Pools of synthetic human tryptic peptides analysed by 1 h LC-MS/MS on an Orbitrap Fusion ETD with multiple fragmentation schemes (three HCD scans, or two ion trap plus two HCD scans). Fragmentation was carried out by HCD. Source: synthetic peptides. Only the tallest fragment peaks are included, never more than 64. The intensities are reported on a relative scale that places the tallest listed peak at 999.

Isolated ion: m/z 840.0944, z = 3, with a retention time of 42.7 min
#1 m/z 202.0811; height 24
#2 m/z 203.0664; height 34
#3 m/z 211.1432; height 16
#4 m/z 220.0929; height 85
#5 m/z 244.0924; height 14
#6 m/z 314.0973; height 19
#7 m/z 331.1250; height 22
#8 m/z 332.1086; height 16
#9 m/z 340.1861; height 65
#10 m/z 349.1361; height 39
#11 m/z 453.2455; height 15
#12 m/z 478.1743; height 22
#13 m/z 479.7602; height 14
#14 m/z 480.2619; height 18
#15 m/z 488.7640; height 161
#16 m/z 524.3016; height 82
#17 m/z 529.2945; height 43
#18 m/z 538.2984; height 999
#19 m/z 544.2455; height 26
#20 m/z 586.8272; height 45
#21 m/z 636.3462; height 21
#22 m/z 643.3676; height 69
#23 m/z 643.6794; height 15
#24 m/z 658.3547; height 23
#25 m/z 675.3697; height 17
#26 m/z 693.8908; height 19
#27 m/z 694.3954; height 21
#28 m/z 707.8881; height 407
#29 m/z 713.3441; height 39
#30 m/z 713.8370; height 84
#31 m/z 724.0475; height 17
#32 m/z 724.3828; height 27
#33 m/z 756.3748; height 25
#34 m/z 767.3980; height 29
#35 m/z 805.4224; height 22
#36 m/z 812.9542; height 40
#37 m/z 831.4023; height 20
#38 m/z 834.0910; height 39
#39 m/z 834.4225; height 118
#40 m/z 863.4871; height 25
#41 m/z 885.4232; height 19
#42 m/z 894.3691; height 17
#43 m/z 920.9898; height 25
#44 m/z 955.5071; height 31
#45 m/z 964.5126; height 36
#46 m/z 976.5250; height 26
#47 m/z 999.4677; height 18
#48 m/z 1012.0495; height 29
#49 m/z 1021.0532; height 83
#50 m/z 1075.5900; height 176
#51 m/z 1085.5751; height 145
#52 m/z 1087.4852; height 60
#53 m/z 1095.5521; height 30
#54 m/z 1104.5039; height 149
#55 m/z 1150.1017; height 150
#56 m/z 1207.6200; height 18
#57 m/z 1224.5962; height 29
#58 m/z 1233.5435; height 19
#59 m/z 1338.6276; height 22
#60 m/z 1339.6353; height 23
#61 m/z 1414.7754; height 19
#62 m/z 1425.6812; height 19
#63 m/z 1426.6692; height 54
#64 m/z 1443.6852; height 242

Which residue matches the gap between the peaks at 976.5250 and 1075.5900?
The gap comes to 99.0650. The residue that fits is valine (V), residue mass 99.0684.

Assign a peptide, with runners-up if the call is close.
1. LKQHEPATAVPLEPLTDSLEENS	0.99

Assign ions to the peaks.
202.0811 y2-H2O; 203.0664 y2-NH3; 211.1432 internal PL; 220.0929 y2; 244.0924 internal EN; 331.1250 y3-H2O; 332.1086 y3-NH3; 340.1861 internal PLE; 349.1361 y3; 453.2455 b8 2+; 478.1743 y4; 479.7602 b9-H2O 2+; 488.7640 b9 2+; 529.2945 b10-H2O 2+; 538.2984 b10 2+; 586.8272 b11 2+; 636.3462 b5; 643.3676 b12 2+; 707.8881 b13 2+; 812.9542 b15 2+; 834.0910 p-H2O 3+; 834.4225 p-NH3 3+; 863.4871 b16 2+; 894.3691 y8; 920.9898 b17 2+; 955.5071 b18-H2O 2+; 964.5126 b18 2+; 976.5250 b9; 1012.0495 b19-H2O 2+; 1021.0532 b19 2+; 1075.5900 b10; 1085.5751 b20 2+; 1087.4852 y10-NH3; 1104.5039 y10; 1150.1017 b21 2+; 1233.5435 y11; 1414.7754 b13; 1425.6812 y13-H2O; 1426.6692 y13-NH3; 1443.6852 y13